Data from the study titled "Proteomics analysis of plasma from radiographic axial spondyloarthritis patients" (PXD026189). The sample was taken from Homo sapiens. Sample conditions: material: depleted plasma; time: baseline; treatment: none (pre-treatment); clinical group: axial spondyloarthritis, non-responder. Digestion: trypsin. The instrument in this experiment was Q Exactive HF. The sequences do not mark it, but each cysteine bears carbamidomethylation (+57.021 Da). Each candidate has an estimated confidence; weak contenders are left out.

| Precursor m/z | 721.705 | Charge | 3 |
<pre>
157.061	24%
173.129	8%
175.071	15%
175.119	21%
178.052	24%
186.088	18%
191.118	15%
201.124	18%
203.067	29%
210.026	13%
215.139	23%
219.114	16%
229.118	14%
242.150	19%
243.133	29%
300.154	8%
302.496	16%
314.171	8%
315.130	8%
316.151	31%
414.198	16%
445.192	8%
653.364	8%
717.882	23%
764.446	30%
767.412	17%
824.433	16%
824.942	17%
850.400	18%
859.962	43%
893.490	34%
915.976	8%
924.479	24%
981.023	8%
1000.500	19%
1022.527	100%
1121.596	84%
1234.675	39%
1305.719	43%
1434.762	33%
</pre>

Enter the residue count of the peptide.
19 residues long.

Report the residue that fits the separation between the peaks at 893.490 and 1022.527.
The gap equals 129.037 and corresponds to glutamate (E), which has a residue mass of 129.043.

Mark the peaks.
175.119 is y1, 764.446 is y6, 893.490 is y7, 1022.527 is y8, 1121.596 is y9, 1234.675 is y10, 1305.719 is y11, 653.364 is y11++, 1434.762 is y12, 717.882 is y12++, 767.412 is y13++, 824.433 is y14++, 859.962 is y15++, 924.479 is y16++, 981.023 is y17++, 203.067 is b2, 316.151 is b3, 445.192 is b4, 915.976 is y16-NH3++, 175.071 is a2, 186.088 is internal AN, 201.124 is internal DL-CO, 215.139 is internal LE-CO, 229.118 is internal DL, 243.133 is internal LE, 300.154 is internal VEA, 314.171 is internal LEA, 315.130 is internal EAN, 414.198 is internal EANV, 824.942 is y14++ M+1

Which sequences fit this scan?
SDLEANVEALVEESNFLKR [confident, 99%]

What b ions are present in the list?
b2, b3 and b4.

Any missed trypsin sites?
1 missed: after K18.

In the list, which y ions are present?
y1, y6, y7, y8, y9, y10, y11, y12, y13, y14, y15, y16 and y17.